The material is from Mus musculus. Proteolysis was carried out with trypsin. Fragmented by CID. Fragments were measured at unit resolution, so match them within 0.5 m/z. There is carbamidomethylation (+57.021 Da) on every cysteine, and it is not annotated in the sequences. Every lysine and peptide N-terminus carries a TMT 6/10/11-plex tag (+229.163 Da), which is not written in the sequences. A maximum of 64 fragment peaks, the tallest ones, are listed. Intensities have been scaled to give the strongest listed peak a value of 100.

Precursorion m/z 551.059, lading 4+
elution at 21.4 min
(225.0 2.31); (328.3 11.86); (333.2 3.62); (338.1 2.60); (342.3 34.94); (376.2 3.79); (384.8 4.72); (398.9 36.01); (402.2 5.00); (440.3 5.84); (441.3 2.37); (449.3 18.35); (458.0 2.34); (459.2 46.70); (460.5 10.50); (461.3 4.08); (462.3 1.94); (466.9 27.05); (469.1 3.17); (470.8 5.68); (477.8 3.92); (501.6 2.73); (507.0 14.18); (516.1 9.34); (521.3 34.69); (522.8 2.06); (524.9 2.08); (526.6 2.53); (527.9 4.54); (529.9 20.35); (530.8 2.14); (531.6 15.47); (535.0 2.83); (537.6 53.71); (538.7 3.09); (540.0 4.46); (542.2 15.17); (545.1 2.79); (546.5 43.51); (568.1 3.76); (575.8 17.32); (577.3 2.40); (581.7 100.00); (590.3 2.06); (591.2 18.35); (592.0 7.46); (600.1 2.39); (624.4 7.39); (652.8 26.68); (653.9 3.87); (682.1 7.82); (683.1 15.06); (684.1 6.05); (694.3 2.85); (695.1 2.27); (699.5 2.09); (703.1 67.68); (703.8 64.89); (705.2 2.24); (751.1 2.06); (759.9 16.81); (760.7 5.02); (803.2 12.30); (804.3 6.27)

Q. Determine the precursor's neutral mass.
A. Evaluating 4 × (m/z − 1.00728) gives 2200.207 Da.

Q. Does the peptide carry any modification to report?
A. None.

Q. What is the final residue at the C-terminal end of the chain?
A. Lysine, i.e. K.

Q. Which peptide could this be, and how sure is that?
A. NDSHITGSKPDSQK (99%)

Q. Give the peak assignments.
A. y1 +K 376.2, y3 +SQ 591.2, y5 +PD 803.2, y7++ +SK 624.4, y8++ +G 652.8, y9++ +T 703.1, y10++ +I 759.9, y10+++ 507.0, y12+++ +SH 581.7, b2 +ND 459.2, b4 +SH 683.1, b4++ 342.3, b5++ +I 398.9, b6++ +T 449.3, b8++ +GS 521.3, b9+++ +K 466.9, b11+++ +PD 537.6, parent-H2O++++ 546.5, y3 isotope 592.0, b4 isotope 684.1, y5 isotope 804.3

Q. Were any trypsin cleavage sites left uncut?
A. Zero.

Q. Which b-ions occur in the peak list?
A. b2, b4, b5, b6, b8, b9 and b11.